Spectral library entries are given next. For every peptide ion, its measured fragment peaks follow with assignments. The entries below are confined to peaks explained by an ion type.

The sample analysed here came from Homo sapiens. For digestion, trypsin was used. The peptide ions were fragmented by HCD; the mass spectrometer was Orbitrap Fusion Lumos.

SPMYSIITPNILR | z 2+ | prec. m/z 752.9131
136.076:47 immonium Y
157.097:115 a2
175.119:47 y1
185.092:99 b2
298.121:52 b3-H2O
316.133:162 b3
392.164:64 internal PMY
451.202:164 a4
479.196:219 b4
548.218:115 b5-H2O
566.229:120 b5
612.383:321 y5
651.317:69 a6
661.302:149 b6-H2O
679.312:98 b6
709.398:34 y12^2+
713.431:542 y6
743.906:66 p-H2O^2+
774.393:31 b7-H2O
792.397:79 b7
826.515:764 y7
939.599:368 y8
1026.631:999 y9
1189.694:505 y10
1320.733:241 y11
ID confidence: 99%

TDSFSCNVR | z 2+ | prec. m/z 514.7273
120.081:62 immonium F
189.087:262 a2
217.082:643 b2
286.104:150 b3-H2O
304.113:183 b3
397.684:162 y7-H2O^2+
491.239:117 y4
505.723:108 p-H2O^2+
506.220:109 p-H2O^2+ 13C
578.273:894 y5
725.340:333 y6
812.373:999 y7
927.397:214 y8
ID confidence: 99%